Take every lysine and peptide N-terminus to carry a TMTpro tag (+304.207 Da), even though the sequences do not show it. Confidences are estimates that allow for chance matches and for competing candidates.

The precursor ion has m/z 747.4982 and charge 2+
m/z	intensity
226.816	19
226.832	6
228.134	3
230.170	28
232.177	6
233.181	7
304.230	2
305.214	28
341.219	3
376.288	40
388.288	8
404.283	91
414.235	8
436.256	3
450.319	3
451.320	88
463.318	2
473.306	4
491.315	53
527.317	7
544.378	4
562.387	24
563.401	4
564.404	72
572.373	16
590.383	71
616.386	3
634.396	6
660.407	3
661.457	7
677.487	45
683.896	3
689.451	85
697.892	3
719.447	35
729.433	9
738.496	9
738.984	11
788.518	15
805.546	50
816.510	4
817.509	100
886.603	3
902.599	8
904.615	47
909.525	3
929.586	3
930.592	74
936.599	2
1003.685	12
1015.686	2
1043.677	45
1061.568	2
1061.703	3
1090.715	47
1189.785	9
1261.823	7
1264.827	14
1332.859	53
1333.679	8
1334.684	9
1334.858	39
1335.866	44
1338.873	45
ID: VSVVQIIK [99%]
Elemental formula: C57[13C]14H126N12[15N]4O17
Error: -1.3 ppm
Intensity explained: 72%
Backbone bonds with an ion: 7 of 7
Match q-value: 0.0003
Organism: Bdellovibrio bacteriovorus
Peak labels: 228.134 is int(VQ), 305.214 is whole tag, 341.219 is int(VQI), 376.288 is a1, 404.283 is b1, 414.235 is int(SVVQ), 451.320 is y1, 463.318 is a2, 473.306 is b2-H2O, 491.315 is b2, 562.387 is a3, 564.404 is y2, 572.373 is b3-H2O, 590.383 is b3, 661.457 is a4, 677.487 is y3, 689.451 is b4, 738.496 is prec-H2O++, 738.984 is prec-NH3++, 788.518 is y4-NH3, 805.546 is y4, 817.509 is b5, 902.599 is a6, 904.615 is y5, 930.592 is b6, 1003.685 is y6, 1015.686 is a7, 1043.677 is b7, 1090.715 is y7

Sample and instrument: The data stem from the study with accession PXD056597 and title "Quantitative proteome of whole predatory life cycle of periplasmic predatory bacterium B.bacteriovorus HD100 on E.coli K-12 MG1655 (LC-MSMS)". This one is from Bdellovibrio bacteriovorus HD100. For digestion, trypsin was used. The measurements were made on Orbitrap Fusion Lumos.